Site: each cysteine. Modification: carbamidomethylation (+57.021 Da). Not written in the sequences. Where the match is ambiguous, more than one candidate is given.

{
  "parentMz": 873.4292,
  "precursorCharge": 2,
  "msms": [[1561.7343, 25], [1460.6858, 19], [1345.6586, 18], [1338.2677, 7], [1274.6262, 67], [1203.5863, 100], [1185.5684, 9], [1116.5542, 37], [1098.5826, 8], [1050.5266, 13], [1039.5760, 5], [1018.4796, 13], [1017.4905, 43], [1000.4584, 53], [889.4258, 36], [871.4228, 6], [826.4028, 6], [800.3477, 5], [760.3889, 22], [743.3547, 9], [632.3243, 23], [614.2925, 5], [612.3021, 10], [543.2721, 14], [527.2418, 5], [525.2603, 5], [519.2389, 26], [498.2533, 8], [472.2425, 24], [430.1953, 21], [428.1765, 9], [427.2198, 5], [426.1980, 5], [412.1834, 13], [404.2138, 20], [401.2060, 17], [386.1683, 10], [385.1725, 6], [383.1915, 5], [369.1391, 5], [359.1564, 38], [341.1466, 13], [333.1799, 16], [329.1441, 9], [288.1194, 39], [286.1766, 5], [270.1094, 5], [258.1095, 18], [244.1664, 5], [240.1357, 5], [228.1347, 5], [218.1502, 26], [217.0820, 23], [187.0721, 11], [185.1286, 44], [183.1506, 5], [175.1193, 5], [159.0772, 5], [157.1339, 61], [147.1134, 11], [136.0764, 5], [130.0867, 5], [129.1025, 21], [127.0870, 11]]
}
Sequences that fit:
1) AITDAASVQEQLDAN[Deamidated]AK (very strong)
Modified residues: deamidation on N15
Theoretical neutral mass: 1744.8479 Da
Error: -2.3 ppm
Explained intensity: 83%
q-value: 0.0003
Protein match: 5-methyltetrahydropteroyltriglutamate--homocysteine S-methyltransferase (BJF96_g7492, A0A2J8FR33)
Species: Verticillium dahliae
Precursor neutral mass: 1744.844 Da
Order not shown by the fragments: A1-I2
Peaks accounted for: 129.1025 y1-H2O; 130.0867 y1-NH3; 147.1134 y1; 157.1339 a2; 159.0772 internal-AS; 185.1286 b2; 187.0721 internal-DA; 217.0820 internal-TD; 218.1502 y2; 228.1347 internal-VQ; 258.1095 internal-QE; 270.1094 internal-TDA-H2O; 286.1766 b3; 288.1194 internal-TDA; 333.1799 y3; 359.1564 internal-TDAA; 383.1915 b4-H2O; 386.1683 internal-QEQ; 401.2060 b4; 404.2138 y4; 472.2425 b5; 519.2389 y5; 525.2603 b6-H2O; 543.2721 b6; 612.3021 b7-H2O; 632.3243 y6; 743.3547 y7-NH3; 760.3889 y7; 871.4228 y8-H2O; 889.4258 y8; 1000.4584 y9-NH3; 1017.4905 y9; 1116.5542 y10; 1185.5684 y11-H2O; 1203.5863 y11; 1274.6262 y12; 1345.6586 y13; 1460.6858 y14; 1561.7343 y15

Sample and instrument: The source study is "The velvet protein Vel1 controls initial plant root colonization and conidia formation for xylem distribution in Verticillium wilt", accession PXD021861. The sample under study is from Verticillium dahliae JR2. Conditions of this sample: strain: JR2; material: mycelium; medium: potato dextrose medium; time: 72 h growth; extract: GFP-Trap affinity pull-down. Digestion: trypsin. Which instrument? Q Exactive HF. Note that fragments of known charge are reported as if singly charged.